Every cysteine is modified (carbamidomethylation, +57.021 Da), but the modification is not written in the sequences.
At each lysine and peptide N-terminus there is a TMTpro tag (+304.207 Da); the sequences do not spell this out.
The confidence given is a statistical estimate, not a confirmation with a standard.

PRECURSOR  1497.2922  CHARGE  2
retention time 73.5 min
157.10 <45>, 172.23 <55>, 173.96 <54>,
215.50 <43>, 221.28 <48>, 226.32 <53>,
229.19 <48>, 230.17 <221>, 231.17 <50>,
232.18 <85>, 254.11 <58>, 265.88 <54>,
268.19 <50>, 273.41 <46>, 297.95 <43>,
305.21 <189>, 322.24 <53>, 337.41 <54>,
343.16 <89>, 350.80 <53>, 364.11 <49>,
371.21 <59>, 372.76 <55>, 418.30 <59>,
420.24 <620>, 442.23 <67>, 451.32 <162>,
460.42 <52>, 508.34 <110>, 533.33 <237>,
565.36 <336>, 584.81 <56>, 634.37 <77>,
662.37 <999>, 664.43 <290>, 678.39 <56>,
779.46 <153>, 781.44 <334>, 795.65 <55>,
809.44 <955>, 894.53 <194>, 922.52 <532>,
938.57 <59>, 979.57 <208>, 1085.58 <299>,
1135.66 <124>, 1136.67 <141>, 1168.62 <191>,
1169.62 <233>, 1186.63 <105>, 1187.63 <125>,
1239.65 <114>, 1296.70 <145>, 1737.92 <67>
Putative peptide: DIEFIYTAPSSAVCGVSLDVGGK
How sure: 99%
Chemical formula: C121[13C]14H215N27[15N]4O42S; Calculated monoisotopic mass: 2992.5713 Da; Mass error: -0.5 ppm; Share of listed intensity explained: 80%; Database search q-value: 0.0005; From protein: Metalloproteinase inhibitor 2 (TIMP2, P16035); Residues: 85-107; Organism: Homo sapiens; Order taken from the database: A8-C14, G15-V16, S17-L18
Peak annotations: {"b(3)": 662.37, "b(4)": 809.44, "b(1)": 420.24, "b(5)": 922.52, "y(3)": 565.36, "a(4)": 781.44, "b(6)": 1085.58, "y(4)": 664.43, "b(2)": 533.33, "b(7)-18 M+1": 1169.62, "y(7)": 979.57, "a(5)": 894.53, "b(7)-18": 1168.62, "cleaved tag": 305.21, "y(1)": 451.32, "y(5)": 779.46, "y(9) M+1": 1136.67, "b(7) M+1": 1187.63, "y(9)": 1135.66, "b(8)-18": 1239.65, "y(2)": 508.34, "b(7)": 1186.63, "int. APSS": 343.16, "a(3)": 634.37, "int. PSSAV": 442.23, "int. GV": 157.10}

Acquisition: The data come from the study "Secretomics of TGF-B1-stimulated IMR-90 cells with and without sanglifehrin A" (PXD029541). Sample species: Homo sapiens. Recorded for this sample: strain: IMR-90; material: lung fibroblast culture supernatant (secretome); method: TMT multiplexed, Orbitrap Fusion Lumos; extract: tryptic peptides. The protein sample was treated with trypsin for digestion.